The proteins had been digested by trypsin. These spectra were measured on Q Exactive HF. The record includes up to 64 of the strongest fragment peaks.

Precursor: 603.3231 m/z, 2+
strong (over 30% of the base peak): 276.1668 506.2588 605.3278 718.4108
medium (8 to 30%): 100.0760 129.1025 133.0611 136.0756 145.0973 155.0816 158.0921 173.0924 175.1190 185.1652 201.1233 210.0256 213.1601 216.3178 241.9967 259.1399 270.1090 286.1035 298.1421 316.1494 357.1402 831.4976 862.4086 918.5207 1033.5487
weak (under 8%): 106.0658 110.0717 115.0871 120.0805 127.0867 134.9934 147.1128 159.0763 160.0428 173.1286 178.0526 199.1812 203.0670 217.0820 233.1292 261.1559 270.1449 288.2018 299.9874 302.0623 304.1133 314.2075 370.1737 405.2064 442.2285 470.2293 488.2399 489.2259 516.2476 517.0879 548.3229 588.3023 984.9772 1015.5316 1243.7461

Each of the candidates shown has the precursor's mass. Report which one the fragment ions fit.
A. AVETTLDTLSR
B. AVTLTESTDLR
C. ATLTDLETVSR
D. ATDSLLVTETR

D, sequence ATDSLLVTETR. b and y ions with a match: 1 for A, 2 for B, 3 for C and 11 for D.

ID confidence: 0.99
Matched peaks: 145.0973 (a(2)), 155.0816 (b(2)-H2O), 158.0921 (y(1)-NH3), 173.0924 (b(2)), 173.1286 (SL-CO internal), 175.1190 (y(1)), 185.1652 (LV-CO internal), 201.1233 (SL internal), 203.0670 (DS internal), 213.1601 (LV internal), 217.0820 (TD internal), 259.1399 (y(2)-NH3), 270.1090 (b(3)-H2O), 276.1668 (y(2)), 286.1035 (TDS-H2O internal), 298.1421 (DSL-H2O internal), 304.1133 (TDS internal), 314.2075 (SLL internal), 316.1494 (DSL internal), 357.1402 (b(4)-H2O), 405.2064 (y(3)), 470.2293 (b(5)-H2O), 488.2399 (b(5)), 489.2259 (y(4)-NH3), 506.2588 (y(4)), 588.3023 (y(5)-NH3), 605.3278 (y(5)), 718.4108 (y(6)), 831.4976 (y(7)), 918.5207 (y(8)), 1015.5316 (y(9)-H2O), 1033.5487 (y(9))